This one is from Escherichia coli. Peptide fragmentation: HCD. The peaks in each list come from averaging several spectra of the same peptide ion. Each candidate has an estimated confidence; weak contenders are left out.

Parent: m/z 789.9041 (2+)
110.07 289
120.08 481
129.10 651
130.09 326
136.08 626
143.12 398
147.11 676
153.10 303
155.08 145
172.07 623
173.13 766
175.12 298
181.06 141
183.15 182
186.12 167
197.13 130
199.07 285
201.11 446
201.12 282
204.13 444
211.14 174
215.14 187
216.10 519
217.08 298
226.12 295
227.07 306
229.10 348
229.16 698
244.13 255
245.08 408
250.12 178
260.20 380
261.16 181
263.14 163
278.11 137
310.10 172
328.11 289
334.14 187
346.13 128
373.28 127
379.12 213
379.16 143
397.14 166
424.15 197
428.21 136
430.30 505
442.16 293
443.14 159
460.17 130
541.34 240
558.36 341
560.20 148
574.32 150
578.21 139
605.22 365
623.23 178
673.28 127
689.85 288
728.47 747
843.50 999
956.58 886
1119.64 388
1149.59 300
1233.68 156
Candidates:
  EDTNYLDGIQGLLK, 99%
Theoretical neutral mass: 1577.7937 Da | Matched intensity: 52% | Bonds covered: 11 of 13 | Source protein: Uncharacterized protein YjjA (yjjA, P18390) | Location: 113-126 | Order not shown by the fragments: E1-D2, G8-I9
What each peak is:
129.10 y1-18
130.09 y1-17
136.08 imm(Y)
147.11 y1
216.10 int TN
217.08 a2
227.07 b2-18
245.08 b2
250.12 int NY-28
260.20 y2
278.11 int NY
328.11 b3-18
346.13 b3
373.28 y3
379.16 int TNY
430.30 y4
442.16 b4-18
443.14 b4-17
460.17 b4
541.34 y5-17
558.36 y5
605.22 b5-18
623.23 b5
728.47 y7
843.50 y8
956.58 y9
1119.64 y10
1233.68 y11